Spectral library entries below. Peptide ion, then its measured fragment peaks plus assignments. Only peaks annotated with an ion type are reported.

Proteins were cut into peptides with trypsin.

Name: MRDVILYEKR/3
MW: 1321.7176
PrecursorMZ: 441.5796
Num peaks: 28
102.055 9 immonium E
104.053 4 immonium M
112.087 5 immonium R-17
136.075 57 immonium Y
158.092 5 y1-17
175.119 51 y1
271.121 4 b2-17
286.185 9 y2-17
298.163 12 y4^2+
303.213 53 y2
354.705 5 y5^2+
402.244 12 y6-18^2+
403.174 45 b3
414.247 7 y3-18
415.230 5 y3-17
432.256 40 y3
474.248 26 a4
485.218 3 b4-17
502.243 92 b4
577.312 3 y4-18
578.295 7 y4-17
587.332 35 a5
595.318 100 y4
615.327 89 b5
691.372 3 y5-17
700.414 13 a6
708.402 55 y5
728.411 24 b6
Probability correct: 0.99

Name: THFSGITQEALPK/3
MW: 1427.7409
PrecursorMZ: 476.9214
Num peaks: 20
110.071 30 immonium H
120.081 31 immonium F
129.102 50 y1-18
130.086 18 y1-17
147.112 35 y1
226.154 20 y2-18
239.113 47 b2
244.165 100 y2
329.145 12 int QEA
357.249 12 y3
386.180 23 b3
428.285 11 y4
430.190 7 int TQEA
512.224 20 b5-18
530.234 40 b5
557.328 24 y5
615.324 12 a6
643.317 24 b6
668.358 15 y6-17
685.386 12 y6
Probability correct: 0.99

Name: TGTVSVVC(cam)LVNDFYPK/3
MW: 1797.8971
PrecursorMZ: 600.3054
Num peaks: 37
129.102 45 y1-18
130.086 11 y1-17
133.043 42 immonium C(cam)
136.075 44 immonium Y
147.112 29 y1
159.076 11 b2
159.112 6 int VS-28
169.097 5 int VS-18
173.128 6 int TV-28
183.112 5 int TV-18
187.108 6 int VS
201.123 12 int TV
214.118 5 int VN
226.155 14 y2-18
230.077 13 int ND
242.113 13 b3-18
244.165 100 y2
246.126 14 int C(cam)L-28
274.121 6 int C(cam)L
329.143 13 int VND
341.181 14 b4-18
373.190 5 int VC(cam)L
377.143 33 int NDF
407.229 23 y3
428.209 7 b5-18
446.217 3 b5
527.281 26 b6-18
545.294 10 b6
554.293 16 y4
626.349 19 b7-18
669.317 6 y5
783.365 45 y6
786.378 6 b8-18
882.432 40 y7
899.458 4 b9-18
995.523 12 y8
1155.549 14 y9
Probability correct: 0.99